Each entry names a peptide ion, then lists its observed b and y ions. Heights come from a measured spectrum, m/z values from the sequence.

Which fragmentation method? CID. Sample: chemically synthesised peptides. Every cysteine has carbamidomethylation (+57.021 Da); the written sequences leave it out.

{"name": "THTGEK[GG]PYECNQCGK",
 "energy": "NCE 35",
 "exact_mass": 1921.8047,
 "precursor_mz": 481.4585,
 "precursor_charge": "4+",
 "m_z": [384.69, 578.23, 514.74, 579.26, 364.16, 520.56, 439.86, 466.54, 606.27, 386.51, 526.23, 383.65, 573.90, 659.28, 433.21, 492.22, 448.17, 562.24, 607.93, 716.30, 509.55, 529.71, 699.30, 204.13, 592.91, 239.11, 263.62, 528.56, 246.62, 303.64, 340.16, 397.18, 766.30, 780.33, 792.33],
 "height": [1.00, 0.74, 0.30, 0.26, 0.21, 0.20, 0.14, 0.13, 0.12, 0.11, 0.11, 0.10, 0.10, 0.10, 0.08, 0.08, 0.07, 0.07, 0.06, 0.06, 0.05, 0.05, 0.05, 0.04, 0.04, 0.03, 0.03, 0.03, 0.02, 0.02, 0.02, 0.02, 0.02, 0.01, 0.01],
 "ann": ["b6 2+", "y9 2+", "b8 2+", "b9 2+", "y3", "b12 3+", "b10 3+", "y10 3+", "y5", "b9 3+", "b5", "y6 2+", "b13 3+", "b10 2+", "b7 2+", "y4", "y7 2+", "y13 3+", "y14 3+", "b11 2+", "y11 3+", "y8 2+", "y10 2+", "y2", "b14 3+", "b2", "b5 2+", "y12 3+", "y4 2+", "y5 2+", "b3", "b4", "y6", "b12 2+", "y12 2+"]}

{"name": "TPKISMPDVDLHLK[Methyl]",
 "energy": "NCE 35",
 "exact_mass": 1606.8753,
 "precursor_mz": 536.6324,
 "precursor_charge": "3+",
 "m_z": [475.77, 658.36, 639.38, 369.73, 870.44, 524.36, 738.45, 527.32, 705.39, 950.53, 411.27, 853.48, 435.72, 724.38, 440.29, 641.35, 667.84, 485.26, 262.68, 584.81, 320.19, 427.24, 753.92, 274.21, 378.21, 599.31, 1084.53, 199.11, 327.20, 329.68, 755.41, 161.13, 206.14, 969.51],
 "height": [1.00, 0.55, 0.49, 0.30, 0.29, 0.27, 0.23, 0.21, 0.17, 0.16, 0.14, 0.13, 0.12, 0.11, 0.10, 0.10, 0.10, 0.09, 0.08, 0.08, 0.07, 0.07, 0.07, 0.06, 0.04, 0.04, 0.04, 0.03, 0.03, 0.02, 0.02, 0.01, 0.01, 0.01],
 "ann": ["y8 2+", "b6", "y5", "y6 2+", "b8", "y4", "y6", "b5", "y12 2+", "y8", "y3", "y7", "b8 2+", "b13 2+", "b4", "y11 2+", "b12 2+", "b9 2+", "y4 2+", "y10 2+", "y5 2+", "y7 2+", "y13 2+", "y2", "b7 2+", "b11 2+", "b10", "b2", "b3", "b6 2+", "b7", "y1", "y3 2+", "b9"]}

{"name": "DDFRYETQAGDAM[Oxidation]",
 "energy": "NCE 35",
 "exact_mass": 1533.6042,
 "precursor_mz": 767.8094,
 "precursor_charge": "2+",
 "m_z": [1055.44, 1126.48, 826.34, 480.18, 709.28, 1369.57, 1298.53, 652.78, 409.14, 685.29, 927.38, 608.23, 710.30, 1001.39, 1183.50, 1157.49, 534.23, 378.13, 579.25, 697.29, 237.09, 352.12, 649.77, 563.74, 592.25, 838.32, 464.20, 528.23],
 "height": [1.00, 0.96, 0.71, 0.62, 0.55, 0.44, 0.41, 0.36, 0.33, 0.30, 0.30, 0.23, 0.22, 0.20, 0.20, 0.19, 0.16, 0.15, 0.15, 0.12, 0.10, 0.07, 0.07, 0.06, 0.06, 0.05, 0.01, 0.01],
 "ann": ["b8", "b9", "b6", "y5", "y7", "b12", "b11", "y11 2+", "y4", "b12 2+", "b7", "y6", "y12 2+", "y9", "b10", "y10", "b4", "b3", "y10 2+", "b5", "y2", "y3", "b11 2+", "b9 2+", "b10 2+", "y8", "b7 2+", "b8 2+"]}

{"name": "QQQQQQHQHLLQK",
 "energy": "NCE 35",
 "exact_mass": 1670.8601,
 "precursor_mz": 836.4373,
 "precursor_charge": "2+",
 "m_z": [763.38, 903.52, 638.40, 501.34, 1031.57, 388.26, 699.36, 644.35, 1034.48, 708.38, 766.46, 257.12, 1397.70, 385.18, 906.42, 1287.69, 275.17, 516.29, 642.81, 1284.62, 513.24],
 "height": [1.00, 0.53, 0.41, 0.34, 0.28, 0.25, 0.25, 0.22, 0.22, 0.19, 0.19, 0.16, 0.16, 0.12, 0.12, 0.12, 0.09, 0.09, 0.09, 0.09, 0.06],
 "ann": ["b12 2+", "y7", "y5", "y4", "y8", "y3", "b11 2+", "y10 2+", "b8", "y11 2+", "y6", "b2", "b11", "b3", "b7", "y10", "y2", "y8 2+", "b10 2+", "b10", "b4"]}

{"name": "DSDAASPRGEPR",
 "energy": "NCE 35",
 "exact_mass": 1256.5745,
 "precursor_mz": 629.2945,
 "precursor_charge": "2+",
 "m_z": [986.42, 272.17, 571.78, 470.75, 614.34, 458.24, 356.20, 528.27, 542.24, 800.35, 857.37, 1083.47, 318.09, 389.13, 711.39],
 "height": [1.00, 0.65, 0.57, 0.45, 0.05, 0.03, 0.02, 0.02, 0.02, 0.02, 0.02, 0.02, 0.01, 0.01, 0.01],
 "ann": ["b10", "y2", "y11 2+", "y9 2+", "y5", "y4", "y6 2+", "y10 2+", "b11 2+", "b8", "b9", "b11", "b3", "b4", "y6"]}

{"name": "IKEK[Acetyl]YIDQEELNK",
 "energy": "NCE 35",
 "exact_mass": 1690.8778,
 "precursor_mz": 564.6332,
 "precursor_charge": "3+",
 "m_z": [466.76, 875.41, 409.24, 704.40, 632.33, 503.28, 438.21, 541.33, 817.48, 760.38, 773.39, 261.16, 530.79, 659.83, 595.31, 494.75, 716.37, 374.24, 380.70, 576.28, 932.51, 725.86, 352.70, 242.19, 661.34, 789.90, 988.49, 371.23, 271.17, 316.67, 187.62, 1060.57, 1189.61],
 "height": [1.00, 0.85, 0.72, 0.68, 0.65, 0.57, 0.54, 0.47, 0.47, 0.45, 0.45, 0.39, 0.38, 0.36, 0.31, 0.30, 0.30, 0.26, 0.25, 0.22, 0.20, 0.17, 0.15, 0.13, 0.11, 0.10, 0.07, 0.04, 0.03, 0.03, 0.02, 0.02, 0.02],
 "ann": ["b7 2+", "y7", "b6 2+", "b5", "y5", "y4", "y7 2+", "b4", "b6", "y6", "b12 2+", "y2", "b8 2+", "b10 2+", "b9 2+", "y8 2+", "b11 2+", "y3", "y6 2+", "y9 2+", "b7", "y11 2+", "b5 2+", "b2", "y10 2+", "y12 2+", "y8", "b3", "b4 2+", "y5 2+", "y3 2+", "b8", "b9"]}

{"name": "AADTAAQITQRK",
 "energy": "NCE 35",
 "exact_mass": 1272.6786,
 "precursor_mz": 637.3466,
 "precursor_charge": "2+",
 "m_z": [844.50, 508.80, 532.32, 601.83, 773.46, 566.31, 629.29, 645.40, 915.54, 431.27, 430.19, 501.23, 742.37, 422.75, 359.16, 458.27, 1127.58, 564.29, 258.11, 303.21, 843.42, 1016.58, 387.24, 1131.61, 971.48],
 "height": [1.00, 0.77, 0.71, 0.71, 0.56, 0.38, 0.36, 0.33, 0.27, 0.21, 0.20, 0.20, 0.20, 0.17, 0.14, 0.14, 0.14, 0.12, 0.09, 0.09, 0.09, 0.08, 0.05, 0.05, 0.03],
 "ann": ["y7", "y9 2+", "y4", "y11 2+", "y6", "y10 2+", "b7", "y5", "y8", "y3", "b5", "b6", "b8", "y7 2+", "b4", "y8 2+", "b11", "b11 2+", "b3", "y2", "b9", "y9", "y6 2+", "y10", "b10"]}

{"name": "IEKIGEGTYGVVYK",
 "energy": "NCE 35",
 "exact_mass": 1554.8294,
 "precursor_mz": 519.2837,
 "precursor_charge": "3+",
 "m_z": [657.36, 721.88, 565.33, 728.40, 243.13, 508.31, 670.38, 496.26, 409.24, 364.20, 414.73, 484.31, 593.31, 371.23, 415.23, 536.77, 705.37, 828.45, 310.18, 727.40, 443.74, 574.30, 829.45, 541.33, 623.84, 886.47, 186.12, 205.13, 283.17, 335.69, 1072.53, 1185.61],
 "height": [1.00, 0.72, 0.49, 0.32, 0.17, 0.17, 0.16, 0.15, 0.14, 0.12, 0.11, 0.10, 0.09, 0.08, 0.08, 0.08, 0.08, 0.08, 0.07, 0.07, 0.05, 0.05, 0.05, 0.04, 0.04, 0.04, 0.02, 0.01, 0.01, 0.01, 0.01, 0.01],
 "ann": ["y12 2+", "y13 2+", "y5", "y6", "b2", "y4", "b6", "b9 2+", "y3", "b7 2+", "b8 2+", "b4", "y11 2+", "b3", "y7 2+", "y10 2+", "b13 2+", "b8", "y2", "b7", "y8 2+", "b11 2+", "y7", "b5", "b12 2+", "y8", "b3 2+", "y3 2+", "y5 2+", "b6 2+", "y10", "y11"]}

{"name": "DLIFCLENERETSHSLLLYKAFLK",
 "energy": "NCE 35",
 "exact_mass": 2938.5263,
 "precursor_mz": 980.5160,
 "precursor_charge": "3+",
 "m_z": [1299.67, 1226.14, 916.42, 1029.50, 1146.12, 882.54, 1397.22, 1089.58, 1086.04, 1195.74, 1290.61, 1340.68, 968.04, 995.63, 1108.71, 1025.06, 769.46, 1167.58, 872.90, 903.52, 478.30, 1231.62, 1419.66, 762.39, 1332.80, 1356.21, 760.95, 891.43, 1267.14, 1607.74, 606.40, 666.91, 1134.51, 1520.70, 710.33, 407.27, 342.20, 598.38, 825.47, 1005.47, 441.78, 489.27, 554.86, 645.81, 649.30, 804.37, 972.96, 1412.76, 498.32, 1831.83],
 "height": [1.00, 0.79, 0.61, 0.56, 0.34, 0.33, 0.32, 0.31, 0.29, 0.29, 0.29, 0.28, 0.27, 0.27, 0.26, 0.25, 0.24, 0.23, 0.21, 0.17, 0.12, 0.12, 0.11, 0.10, 0.10, 0.10, 0.09, 0.09, 0.09, 0.09, 0.08, 0.07, 0.07, 0.07, 0.06, 0.05, 0.04, 0.04, 0.04, 0.04, 0.03, 0.03, 0.03, 0.03, 0.03, 0.03, 0.03, 0.02, 0.01, 0.01],
 "ann": ["y21 2+", "y20 2+", "b15 2+", "b17 2+", "y19 2+", "y7", "b23 2+", "y18 2+", "b18 2+", "y10", "b10", "b22 2+", "y16 2+", "y8", "y9", "y17 2+", "y6", "b19 2+", "b14 2+", "y15 2+", "y4", "b20 2+", "b11", "b6", "y11", "y22 2+", "y13 2+", "b7", "b21 2+", "b13", "y5", "y11 2+", "b9", "b12", "b11 2+", "y3", "b3", "y10 2+", "y14 2+", "b8", "y7 2+", "b4", "y9 2+", "b10 2+", "b5", "b13 2+", "b16 2+", "y23 2+", "y8 2+", "b15"]}

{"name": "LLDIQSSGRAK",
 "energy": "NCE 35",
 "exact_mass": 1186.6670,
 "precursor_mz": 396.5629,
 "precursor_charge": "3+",
 "m_z": [481.26, 537.80, 227.18, 423.74, 342.20, 367.20, 605.34],
 "height": [1.00, 0.27, 0.10, 0.06, 0.02, 0.02, 0.01],
 "ann": ["y9 2+", "y10 2+", "b2", "y8 2+", "b3", "y7 2+", "y6"]}

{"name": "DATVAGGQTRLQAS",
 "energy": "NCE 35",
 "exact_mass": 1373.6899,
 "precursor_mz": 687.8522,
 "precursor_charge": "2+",
 "m_z": [635.33, 599.81, 917.48, 957.47, 1070.56, 988.52, 535.78, 458.22, 574.33, 544.30, 675.38, 860.46, 418.23, 801.37, 479.24, 1198.62, 387.19, 594.82, 700.33, 288.12, 305.15, 430.73, 515.25, 803.44, 459.24, 572.27, 630.34, 1087.59],
 "height": [1.00, 0.38, 0.23, 0.23, 0.20, 0.19, 0.11, 0.08, 0.08, 0.07, 0.07, 0.07, 0.06, 0.06, 0.05, 0.05, 0.04, 0.04, 0.04, 0.03, 0.03, 0.03, 0.03, 0.03, 0.02, 0.02, 0.02, 0.02],
 "ann": ["b13 2+", "b12 2+", "y9", "b10", "b11", "y10", "b11 2+", "b5", "y5", "y11 2+", "y6", "y8", "y4", "b9", "b10 2+", "b12", "b4", "y12 2+", "b8", "b3", "y3", "y8 2+", "b6", "y7", "y9 2+", "b7", "y13 2+", "y11"]}

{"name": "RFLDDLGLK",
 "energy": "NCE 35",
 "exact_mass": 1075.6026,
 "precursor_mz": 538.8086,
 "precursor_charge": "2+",
 "m_z": [647.31, 430.30, 930.50, 532.29, 817.42, 660.36, 545.33, 417.26, 317.22, 760.40, 260.20, 330.68, 920.51, 409.21, 773.44, 304.18, 460.76],
 "height": [1.00, 0.96, 0.27, 0.26, 0.19, 0.16, 0.11, 0.08, 0.06, 0.06, 0.04, 0.03, 0.03, 0.02, 0.02, 0.01, 0.01],
 "ann": ["b5", "y4", "b8", "b4", "b7", "y6", "y5", "b3", "y3", "b6", "y2", "y6 2+", "y8", "b7 2+", "y7", "b2", "y8 2+"]}